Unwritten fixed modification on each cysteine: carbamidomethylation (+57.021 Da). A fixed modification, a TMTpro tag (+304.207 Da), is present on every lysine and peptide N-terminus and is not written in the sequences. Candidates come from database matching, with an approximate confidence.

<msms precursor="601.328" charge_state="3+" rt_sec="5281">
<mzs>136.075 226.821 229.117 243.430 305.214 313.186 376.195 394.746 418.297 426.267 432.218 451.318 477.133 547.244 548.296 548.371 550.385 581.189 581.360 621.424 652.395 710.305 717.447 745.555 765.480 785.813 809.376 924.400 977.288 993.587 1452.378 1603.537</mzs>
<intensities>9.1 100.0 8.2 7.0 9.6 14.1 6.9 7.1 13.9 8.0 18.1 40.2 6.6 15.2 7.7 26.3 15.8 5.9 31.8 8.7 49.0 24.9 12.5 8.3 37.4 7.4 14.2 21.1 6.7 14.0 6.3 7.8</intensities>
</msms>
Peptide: IYALLDVYDQER
Probability correct: 0.99
Alternatives: -
Explained intensity: 47%; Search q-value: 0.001; Protein match: Uncharacterized protein (Bd2903, Q6MJ80); Protein's organism: Bdellovibrio bacteriovorus; Observed mass: 1800.962 Da; Order taken from the database: Q10-R12
Peak assignments:
432.218: y3
547.244: y4
710.305: y5
809.376: y6
924.400: y7
418.297: b1
581.360: b2
652.395: b3
765.480: b4
993.587: b6
229.117: internal-LD
136.075: Imm-Y
305.214: whole tag

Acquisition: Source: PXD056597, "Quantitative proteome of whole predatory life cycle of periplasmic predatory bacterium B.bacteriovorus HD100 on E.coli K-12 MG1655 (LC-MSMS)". Sample organism: Bdellovibrio bacteriovorus HD100. Conditions of this sample: strain: HD100 and K-12 MG1655; material: cell pellet; genotype: wild type; medium: Ca/HEPES buffer. For digestion, trypsin was used. Measurements were performed with Orbitrap Fusion Lumos as the instrument.